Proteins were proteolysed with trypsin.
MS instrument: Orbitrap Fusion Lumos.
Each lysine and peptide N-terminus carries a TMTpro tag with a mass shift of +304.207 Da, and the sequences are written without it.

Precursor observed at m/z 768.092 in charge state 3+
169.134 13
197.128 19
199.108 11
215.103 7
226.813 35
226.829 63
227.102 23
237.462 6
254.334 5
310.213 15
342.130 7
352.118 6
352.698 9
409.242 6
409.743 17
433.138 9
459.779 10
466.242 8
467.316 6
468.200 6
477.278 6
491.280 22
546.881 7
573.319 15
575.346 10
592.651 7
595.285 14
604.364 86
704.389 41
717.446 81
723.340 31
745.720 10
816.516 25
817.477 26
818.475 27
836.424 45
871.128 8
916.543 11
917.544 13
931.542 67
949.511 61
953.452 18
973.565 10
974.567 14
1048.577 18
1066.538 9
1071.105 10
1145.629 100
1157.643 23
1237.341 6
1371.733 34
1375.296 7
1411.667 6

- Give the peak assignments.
  169.13 [PV-CO internal], 197.13 [PV internal], 199.11 [PE-CO internal], 215.10 [VD internal], 227.10 [PE internal], 310.21 [PVL internal], 342.13 [DPE internal], 466.24 [y3], 491.28 [b2], 573.32 [y9++], 595.29 [y4], 604.36 [b3], 717.45 [b4], 723.34 [y5], 816.52 [b5], 836.42 [y6], 931.54 [b6], 949.51 [y7], 1048.58 [y8], 1145.63 [y9], 1157.64 [b8], 1371.73 [y11]

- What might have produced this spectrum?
  GELLVDPEPVLLQEYQR
Confidence in the match: almost certain